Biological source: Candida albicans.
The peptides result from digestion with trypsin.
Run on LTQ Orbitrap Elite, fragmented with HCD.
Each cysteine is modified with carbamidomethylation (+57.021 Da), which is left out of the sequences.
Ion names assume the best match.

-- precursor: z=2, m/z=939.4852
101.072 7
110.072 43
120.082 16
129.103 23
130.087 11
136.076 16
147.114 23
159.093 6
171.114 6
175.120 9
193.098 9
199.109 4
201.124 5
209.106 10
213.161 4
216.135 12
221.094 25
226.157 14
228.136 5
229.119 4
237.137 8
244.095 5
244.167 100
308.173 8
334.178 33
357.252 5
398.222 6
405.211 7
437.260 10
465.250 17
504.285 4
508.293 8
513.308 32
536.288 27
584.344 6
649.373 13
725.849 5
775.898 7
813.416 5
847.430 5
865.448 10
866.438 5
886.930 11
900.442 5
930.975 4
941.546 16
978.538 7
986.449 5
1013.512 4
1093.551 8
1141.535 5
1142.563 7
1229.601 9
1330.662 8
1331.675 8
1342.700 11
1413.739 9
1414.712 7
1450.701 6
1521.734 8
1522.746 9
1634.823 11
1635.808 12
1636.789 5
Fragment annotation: 147.114 [y1] | 244.167 [y2] | 357.252 [y3] | 900.442 [y8] | 1142.563 [y10] | 1229.601 [y11] | 1342.700 [y12] | 1413.739 [y13] | 775.898 [y14++] | 229.119 [b2] | 465.250 [b4] | 536.288 [b5] | 649.373 [b6] | 865.448 [b8] | 978.538 [b9] | 1093.551 [b10] | 1450.701 [b13] | 725.849 [b13++] | 1521.734 [b14] | 1634.823 [b15] | 866.438 [b16++] | 129.103 [y1-H2O] | 130.087 [y1-NH3] | 226.157 [y2-H2O] | 847.430 [b8-H2O] | 201.124 [a2] | 508.293 [a5] | 930.975 [prec-NH3++] | 209.106 [int HA] | 237.137 [int VH] | 244.095 [int DQ] | 308.173 [int VHA] | 101.072 [Imm-Q] | 110.072 [Imm-H] | 1522.746 [b14 13C]
Best match: LDVHALSELDQNDAIPK
Certainty: very high, 99%
Molecular formula: C81H132N22O29
Calculated mass: 1876.9531 Da
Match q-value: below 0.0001